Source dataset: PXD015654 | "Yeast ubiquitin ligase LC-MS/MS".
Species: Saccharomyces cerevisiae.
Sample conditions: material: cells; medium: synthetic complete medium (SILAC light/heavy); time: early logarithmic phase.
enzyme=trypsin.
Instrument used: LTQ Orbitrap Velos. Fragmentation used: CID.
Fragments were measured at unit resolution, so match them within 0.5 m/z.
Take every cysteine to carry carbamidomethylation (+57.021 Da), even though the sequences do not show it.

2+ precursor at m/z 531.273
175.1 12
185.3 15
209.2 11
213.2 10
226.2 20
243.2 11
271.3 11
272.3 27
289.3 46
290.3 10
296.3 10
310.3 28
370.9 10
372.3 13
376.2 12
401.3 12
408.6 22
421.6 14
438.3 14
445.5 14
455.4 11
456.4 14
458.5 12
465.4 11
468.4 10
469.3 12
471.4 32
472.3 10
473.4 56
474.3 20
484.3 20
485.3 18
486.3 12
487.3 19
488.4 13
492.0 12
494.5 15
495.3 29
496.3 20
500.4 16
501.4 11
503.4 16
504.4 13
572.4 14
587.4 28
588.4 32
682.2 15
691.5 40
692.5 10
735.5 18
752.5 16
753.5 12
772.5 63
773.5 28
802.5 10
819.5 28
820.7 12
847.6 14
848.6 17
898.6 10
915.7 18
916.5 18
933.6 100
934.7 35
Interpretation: KNQFAYYK [near certain]
Intensity explained: 37%
Bonds covered: 6 of 7
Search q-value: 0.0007
Peaks accounted for: y7 = 933.6, y3 = 473.4, y5 = 691.5, y7 isotope = 934.7, y2 = 310.3, y6 = 819.5, y3 isotope = 474.3, b2-NH3 = 226.2, b7 = 915.7, b6-NH3 = 735.5, b4-H2O = 500.4, b6 = 752.5, y3-NH3 = 456.4, y6 isotope = 820.7, b2 = 243.2, y3-H2O = 455.4, y5 isotope = 692.5, y6-NH3 = 802.5